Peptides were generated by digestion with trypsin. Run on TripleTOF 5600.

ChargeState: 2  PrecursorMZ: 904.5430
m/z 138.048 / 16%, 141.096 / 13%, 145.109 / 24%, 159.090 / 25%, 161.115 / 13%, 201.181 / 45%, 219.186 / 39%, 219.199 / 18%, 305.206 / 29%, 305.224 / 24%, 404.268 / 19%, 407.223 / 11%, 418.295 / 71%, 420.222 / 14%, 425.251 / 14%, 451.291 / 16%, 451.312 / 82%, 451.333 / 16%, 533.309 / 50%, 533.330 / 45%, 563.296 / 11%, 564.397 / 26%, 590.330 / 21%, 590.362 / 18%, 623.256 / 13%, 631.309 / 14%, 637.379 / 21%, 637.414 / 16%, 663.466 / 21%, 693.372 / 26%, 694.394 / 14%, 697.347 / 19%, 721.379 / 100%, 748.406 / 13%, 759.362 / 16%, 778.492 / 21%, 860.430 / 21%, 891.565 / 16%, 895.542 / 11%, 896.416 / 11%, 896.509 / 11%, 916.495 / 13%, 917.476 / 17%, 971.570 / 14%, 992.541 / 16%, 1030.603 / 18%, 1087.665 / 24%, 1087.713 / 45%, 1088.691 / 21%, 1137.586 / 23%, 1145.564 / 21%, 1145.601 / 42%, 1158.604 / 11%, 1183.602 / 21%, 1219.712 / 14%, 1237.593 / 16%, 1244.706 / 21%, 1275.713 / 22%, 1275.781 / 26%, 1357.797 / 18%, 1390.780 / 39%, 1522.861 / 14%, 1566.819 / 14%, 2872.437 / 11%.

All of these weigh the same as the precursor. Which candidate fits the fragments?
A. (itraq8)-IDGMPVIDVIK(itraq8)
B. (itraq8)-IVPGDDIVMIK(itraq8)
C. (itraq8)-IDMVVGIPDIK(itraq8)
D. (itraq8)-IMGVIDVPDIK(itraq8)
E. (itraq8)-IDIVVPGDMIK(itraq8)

A, i.e. (itraq8)-IDGMPVIDVIK(itraq8).

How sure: 99%
Fragment assignments: 418.295 (b1+); 451.312 (y1+); 533.330 (b2+); 564.397 (y2+); 590.330 (b3+); 663.466 (y3+); 721.379 (b4+); 778.492 (y4+); 891.565 (y5+); 895.542 (parent-H2O++); 1030.603 (b7+); 1087.713 (y7+); 1145.601 (b8+); 1244.706 (b9+); 1275.781 (y9+); 1357.797 (b10+); 1390.780 (y10+)